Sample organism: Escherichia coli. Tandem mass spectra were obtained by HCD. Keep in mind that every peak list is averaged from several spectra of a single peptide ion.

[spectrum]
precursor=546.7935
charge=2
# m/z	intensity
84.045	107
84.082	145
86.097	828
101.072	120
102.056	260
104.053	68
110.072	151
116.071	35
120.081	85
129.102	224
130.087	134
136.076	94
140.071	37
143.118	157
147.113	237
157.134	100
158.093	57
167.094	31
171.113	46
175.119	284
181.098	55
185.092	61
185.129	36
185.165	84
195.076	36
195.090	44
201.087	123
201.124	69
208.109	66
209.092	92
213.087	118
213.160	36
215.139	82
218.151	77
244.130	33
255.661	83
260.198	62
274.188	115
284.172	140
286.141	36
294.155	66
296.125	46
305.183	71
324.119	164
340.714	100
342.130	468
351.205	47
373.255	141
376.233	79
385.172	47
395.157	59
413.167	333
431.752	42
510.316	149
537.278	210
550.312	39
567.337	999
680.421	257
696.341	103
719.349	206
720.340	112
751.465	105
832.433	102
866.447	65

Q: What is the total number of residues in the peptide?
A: Number of residues: 10.

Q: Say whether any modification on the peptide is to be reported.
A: Yes. Modification list: cyclisation to pyroglutamate on E1.

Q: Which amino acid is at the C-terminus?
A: Arginine (R)

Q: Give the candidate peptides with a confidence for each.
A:
- E[-18.0106]TEAIGHVVR 0.99

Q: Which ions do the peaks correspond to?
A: 84.045: a1; 86.097: immonium L/I; 102.056: immonium E; 110.072: immonium H; 143.118: IG-CO internal; 157.134: AI-CO internal; 158.093: y1-NH3; 167.094: GH-CO internal; 171.113: IG internal; 175.119: y1; 185.092: a2; 185.129: AI internal; 195.076: b2-H2O; 195.090: GH internal; 201.087: EA internal; 213.087: b2; 274.188: y2; 284.172: y5(2+); 294.155: GHV internal; 324.119: b3-H2O; 340.714: y6(2+); 342.130: b3; 373.255: y3; 376.233: y7(2+); 385.172: a4; 395.157: b4-H2O; 413.167: b4; 431.752: y8-H2O(2+); 510.316: y4; 550.312: y5-NH3; 567.337: y5; 680.421: y6; 751.465: y7

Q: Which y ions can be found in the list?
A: y1, y2, y3, y4, y5, y6 and y7.

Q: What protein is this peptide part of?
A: Ribosome-binding ATPase YchF (ychF, P0ABU2), residues 96 to 105.

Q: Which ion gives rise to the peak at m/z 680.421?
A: The peak at m/z 680.421 comes from y6, that is, the last 6 residues (IGHVVR), charge 1+.